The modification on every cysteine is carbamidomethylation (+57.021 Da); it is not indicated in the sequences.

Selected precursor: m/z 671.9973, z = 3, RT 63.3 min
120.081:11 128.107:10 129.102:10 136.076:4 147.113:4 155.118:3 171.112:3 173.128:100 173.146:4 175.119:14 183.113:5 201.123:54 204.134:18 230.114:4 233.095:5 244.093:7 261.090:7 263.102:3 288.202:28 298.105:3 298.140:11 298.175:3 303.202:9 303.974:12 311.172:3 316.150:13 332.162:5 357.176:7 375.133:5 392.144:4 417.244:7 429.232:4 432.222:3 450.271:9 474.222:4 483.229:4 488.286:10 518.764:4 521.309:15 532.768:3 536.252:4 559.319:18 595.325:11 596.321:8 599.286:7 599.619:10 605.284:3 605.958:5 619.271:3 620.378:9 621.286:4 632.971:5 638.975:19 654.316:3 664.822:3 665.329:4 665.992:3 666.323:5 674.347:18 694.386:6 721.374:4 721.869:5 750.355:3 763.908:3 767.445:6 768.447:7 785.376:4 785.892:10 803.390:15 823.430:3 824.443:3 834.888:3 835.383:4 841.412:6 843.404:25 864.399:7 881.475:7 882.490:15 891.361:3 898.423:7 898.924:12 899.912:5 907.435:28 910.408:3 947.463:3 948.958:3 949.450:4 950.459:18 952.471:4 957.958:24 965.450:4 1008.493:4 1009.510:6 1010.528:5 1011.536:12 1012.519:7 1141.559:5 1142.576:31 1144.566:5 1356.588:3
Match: VTQDELKEVFEDAAEIR and a sodium ion in place of a proton (+21.982 Da), position not fixed by the fragments
ID confidence: high
Species: Homo sapiens
Identified fragments: 175.119 -> y1, 288.202 -> y2, 417.244 -> y3, 488.286 -> y4, 559.319 -> y5, 674.347 -> y6, 803.390 -> y7, 950.459 -> y8, 664.822 -> y11^2, 721.374 -> y12^2, 785.892 -> y13^2, 843.404 -> y14^2, 907.435 -> y15^2, 957.958 -> y16^2, 638.975 -> y16^3, 201.123 -> b2, 965.450 -> b8, 483.229 -> b8^2, 532.768 -> b9^2, 785.376 -> y7-H2O, 834.888 -> y14-NH3^2, 898.423 -> y15-H2O^2, 898.924 -> y15-NH3^2, 948.958 -> y16-H2O^2, 949.450 -> y16-NH3^2, 183.113 -> b2-H2O, 311.172 -> b3-H2O, 474.222 -> b8-H2O^2, 173.128 -> a2, 665.992 -> prec-H2O^3, 666.323 -> prec-NH3^3, 230.114 -> TQ internal, 244.093 -> QD internal, 392.144 -> FED internal, 120.081 -> imm F, 665.329 -> y11^2 M+1, 721.869 -> y12^2 M+1, 835.383 -> y14-NH3^2 M+1

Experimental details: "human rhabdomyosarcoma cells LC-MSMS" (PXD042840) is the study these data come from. Origin (species): Homo sapiens. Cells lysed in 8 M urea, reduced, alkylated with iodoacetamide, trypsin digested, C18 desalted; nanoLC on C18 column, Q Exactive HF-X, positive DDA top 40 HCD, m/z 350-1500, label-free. Experimental condition: strain: RD cell line; EV-A71 strain H; material: cells; medium: DMEM with 2% FBS; treatment: EV-A71 infection + vehicle (PBS); dose: MOI 0.01; time: 24 h. Proteins were subjected to digestion with trypsin. Frag. method: HCD.